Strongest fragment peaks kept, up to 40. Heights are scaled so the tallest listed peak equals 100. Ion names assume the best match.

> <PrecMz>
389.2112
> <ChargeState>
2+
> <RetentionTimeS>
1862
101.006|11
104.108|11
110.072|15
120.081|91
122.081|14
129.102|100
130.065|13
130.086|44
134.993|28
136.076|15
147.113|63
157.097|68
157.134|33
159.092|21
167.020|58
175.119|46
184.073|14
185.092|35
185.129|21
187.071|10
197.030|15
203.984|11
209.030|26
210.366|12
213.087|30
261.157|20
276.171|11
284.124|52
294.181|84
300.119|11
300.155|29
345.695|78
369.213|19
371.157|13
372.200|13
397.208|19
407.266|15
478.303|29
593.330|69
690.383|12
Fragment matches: y1 = 147.113; y2 = 294.181; y3 = 407.266; y4 = 478.303; y5 = 593.330; y6 = 690.383; y6^2 = 345.695; b2 = 185.092; b3 = 300.119; b4 = 371.157; y1-18 = 129.102; y1-17 = 130.086; y2-18 = 276.171; a2 = 157.097; int(AI-28) = 157.134; int(AI) = 185.129; int(DA) = 187.071; int(PD) = 213.087; int(PDA) = 284.124; int(DAI) = 300.155; int(PDAI) = 397.208; imm. F = 120.081
Potential peptides:
1. SPDAIFK (0.99)
Mods: none | Elemental formula: C36H56N8O11 | Monoisotopic mass: 776.4069 Da | Precursor error: +1.3 ppm | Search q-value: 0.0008 | Residues whose order the peaks leave open: none

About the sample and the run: The biological source of the sample is Macrostomum lignano. Enzyme used for proteolysis: trypsin. Fragmentation was carried out by HCD, with Q Exactive as the instrument.